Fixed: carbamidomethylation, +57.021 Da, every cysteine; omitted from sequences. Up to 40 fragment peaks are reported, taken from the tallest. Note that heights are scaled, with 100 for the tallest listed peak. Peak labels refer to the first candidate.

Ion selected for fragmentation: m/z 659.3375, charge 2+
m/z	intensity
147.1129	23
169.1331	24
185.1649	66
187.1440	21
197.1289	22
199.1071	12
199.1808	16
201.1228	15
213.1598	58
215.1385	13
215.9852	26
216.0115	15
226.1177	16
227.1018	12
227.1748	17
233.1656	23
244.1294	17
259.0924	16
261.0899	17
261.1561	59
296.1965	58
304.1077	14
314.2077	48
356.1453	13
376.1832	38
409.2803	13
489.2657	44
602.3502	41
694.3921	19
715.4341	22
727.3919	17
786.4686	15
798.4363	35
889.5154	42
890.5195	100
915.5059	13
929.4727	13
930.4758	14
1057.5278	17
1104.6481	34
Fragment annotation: 147.1129 y1, 1057.5278 y9, 261.1561 b2, 233.1656 a2
Proposed sequence: IFGEDFITTFK (0.45) or ITVSTDNPEVNK picked at isotope +1 (0.05) or something else (0.50)
Different peptides fit this precursor.
Precursor neutral mass: 1316.660 Da
Probable second peptide in the scan: KIEDLGAAMEEALILDNK, 3+, precursor 658.35. Ions: 376.1832 y3, 489.2657 y4, 602.3502 y5, 715.4341 y6, 786.4686 y7, 798.4363 b8, 929.4727 b9

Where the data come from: Sample from Bos taurus. The sample: material: anterior pituitary; time: 21 weeks of age. The protease here was trypsin. Instrument = Q Exactive HF; fragmentation = HCD.